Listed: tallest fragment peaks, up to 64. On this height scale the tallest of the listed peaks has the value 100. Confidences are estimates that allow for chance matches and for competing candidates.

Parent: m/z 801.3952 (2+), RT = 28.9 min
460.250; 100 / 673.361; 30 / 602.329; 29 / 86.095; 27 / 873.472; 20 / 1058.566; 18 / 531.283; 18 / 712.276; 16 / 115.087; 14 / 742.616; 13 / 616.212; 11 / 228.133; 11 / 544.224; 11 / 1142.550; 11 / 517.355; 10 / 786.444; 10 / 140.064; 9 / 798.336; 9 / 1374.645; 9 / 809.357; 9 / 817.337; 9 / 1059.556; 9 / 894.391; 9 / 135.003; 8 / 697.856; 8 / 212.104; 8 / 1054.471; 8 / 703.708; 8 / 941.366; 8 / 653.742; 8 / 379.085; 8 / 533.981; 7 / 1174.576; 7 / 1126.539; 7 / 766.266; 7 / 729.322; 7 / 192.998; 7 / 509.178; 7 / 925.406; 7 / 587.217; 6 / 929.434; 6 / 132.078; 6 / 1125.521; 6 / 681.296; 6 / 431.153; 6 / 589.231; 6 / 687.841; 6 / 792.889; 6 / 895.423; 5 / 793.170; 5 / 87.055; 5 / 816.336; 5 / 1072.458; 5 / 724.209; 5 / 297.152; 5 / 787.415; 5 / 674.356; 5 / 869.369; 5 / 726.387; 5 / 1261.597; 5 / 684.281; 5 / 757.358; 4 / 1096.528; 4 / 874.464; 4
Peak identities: {"460.250": "y4", "531.283": "y5 +A", "602.329": "y6 +A", "673.361": "y7 +A", "786.444": "y8 +I", "873.472": "y9 +S", "1058.566": "y11 +NA", "1374.645": "y14 +NSD", "687.841": "y14++", "228.133": "b2 +IN", "729.322": "b7", "816.336": "b8 +S", "929.434": "b9 +I", "1142.550": "b12 +AAA", "712.276": "b7-NH3", "798.336": "b8-H2O", "1054.471": "b11-NH3", "1125.521": "b12-NH3", "792.889": "prec-NH3++", "431.153": "int NNSD", "86.095": "Imm-L/I", "87.055": "Imm-N"}
Likeliest peptide: INNSDNASIAAAPSTR (0.99)
PTMs: none
Calculated mass: 1600.7805 Da
Mass error: -2.9 ppm
Bonds covered: 8 of 15
Measured neutral mass: 1600.776 Da
Stretches of unproven order: I1-N2, N3-D5, N6-A7, P13-R16

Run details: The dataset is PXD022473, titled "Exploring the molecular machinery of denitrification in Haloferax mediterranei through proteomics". The sample under study is from Haloferax mediterranei ATCC 33500. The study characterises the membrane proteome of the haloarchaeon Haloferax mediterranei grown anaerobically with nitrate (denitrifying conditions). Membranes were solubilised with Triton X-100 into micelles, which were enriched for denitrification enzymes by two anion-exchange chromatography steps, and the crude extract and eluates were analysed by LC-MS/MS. Sample conditions: strain: R-4 (ATCC 33500); material: membrane fraction (detergent micelles); genotype: wild type; treatment: anaerobic with 50 mM nitrate (denitrifying); time: 6 days anaerobic incubation; medium: 20% salt water with 0.5% yeast extract; extract: Triton X-100 solubilised membrane proteins; method: reversed-phase peptide LC, positive ESI QTOF, Auto MS/MS. The digesting enzyme was trypsin. Peptides were fragmented with CID.